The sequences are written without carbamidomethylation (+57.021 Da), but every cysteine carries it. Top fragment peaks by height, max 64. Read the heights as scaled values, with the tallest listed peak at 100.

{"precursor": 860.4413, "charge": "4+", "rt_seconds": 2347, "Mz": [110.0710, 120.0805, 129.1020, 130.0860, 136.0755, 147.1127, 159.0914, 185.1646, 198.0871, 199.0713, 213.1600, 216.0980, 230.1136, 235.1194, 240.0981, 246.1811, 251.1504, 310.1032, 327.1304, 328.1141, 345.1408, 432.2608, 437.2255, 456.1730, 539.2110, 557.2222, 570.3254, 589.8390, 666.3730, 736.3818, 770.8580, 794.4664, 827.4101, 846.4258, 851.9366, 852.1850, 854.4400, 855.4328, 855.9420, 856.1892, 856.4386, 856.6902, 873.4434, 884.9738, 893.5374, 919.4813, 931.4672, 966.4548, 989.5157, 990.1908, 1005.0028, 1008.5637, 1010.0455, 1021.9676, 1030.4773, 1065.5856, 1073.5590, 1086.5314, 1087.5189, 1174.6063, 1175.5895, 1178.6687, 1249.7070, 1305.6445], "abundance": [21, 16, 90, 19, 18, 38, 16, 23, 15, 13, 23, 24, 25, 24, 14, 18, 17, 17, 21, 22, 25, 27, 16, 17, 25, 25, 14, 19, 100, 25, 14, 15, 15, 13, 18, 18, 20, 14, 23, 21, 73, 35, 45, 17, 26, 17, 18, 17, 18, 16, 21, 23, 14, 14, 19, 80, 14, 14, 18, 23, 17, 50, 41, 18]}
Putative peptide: QSEQTQLSFENKHIYDQLALGDVKPHWVK - high, 99%
Mods: none
Molecular formula: C155H236N42O47
Mass error: -0.2 ppm
Backbone bonds with an ion: 15 of 28
Order not fixed by the main ion series: Q1-S2, T5-K12, H13-I14, Y15-L18, P25-H26
Interpreted peaks: 147.1127 is y1, 246.1811 is y2, 432.2608 is y3, 666.3730 is y5, 794.4664 is y6, 893.5374 is y7, 1008.5637 is y8, 1065.5856 is y9, 1178.6687 is y10, 589.8390 is y10²⁺, 1249.7070 is y11, 884.9738 is y15²⁺, 1010.0455 is y17²⁺, 989.5157 is y25³⁺, 216.0980 is b2, 345.1408 is b3, 129.1020 is y1-H2O, 130.0860 is y1-NH3, 198.0871 is b2-H2O, 199.0713 is b2-NH3, 327.1304 is b3-H2O, 328.1141 is b3-NH3, 456.1730 is b4-NH3, 557.2222 is b5-NH3, 770.8580 is b13-NH3²⁺, 1030.4773 is b17-NH3²⁺, 1086.5314 is b18-H2O²⁺, 855.9420 is parent-H2O⁴⁺, 856.1892 is parent-NH3⁴⁺, 230.1136 is internal QT, 235.1194 is internal PH, 251.1504 is internal HI, 110.0710 is immonium H, 120.0805 is immonium F, 136.0755 is immonium Y, 159.0914 is immonium W, 856.4386 is parent-NH3⁴⁺+i, 856.6902 is parent-NH3⁴⁺+2i
Likely interfering peptide: VLNDKFGITDGLMTTVHSTTATQK (3+), giving 213.1600 is b2, 570.3254 is b5, 736.3818 is y7, 873.4434 is y8, 1073.5590 is y10, 1174.6063 is y11, 1305.6445 is y12

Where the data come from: The sample is from Prevotella intermedia ATCC 25611 = DSM 20706. Sample details: strain: ATCC 25611; medium: brain-heart infusion and tryptic soy broth with hemin, vitamin K and cysteine; time: 24 h growth. Digest: trypsin. Instrument of acquisition: Orbitrap Fusion Lumos.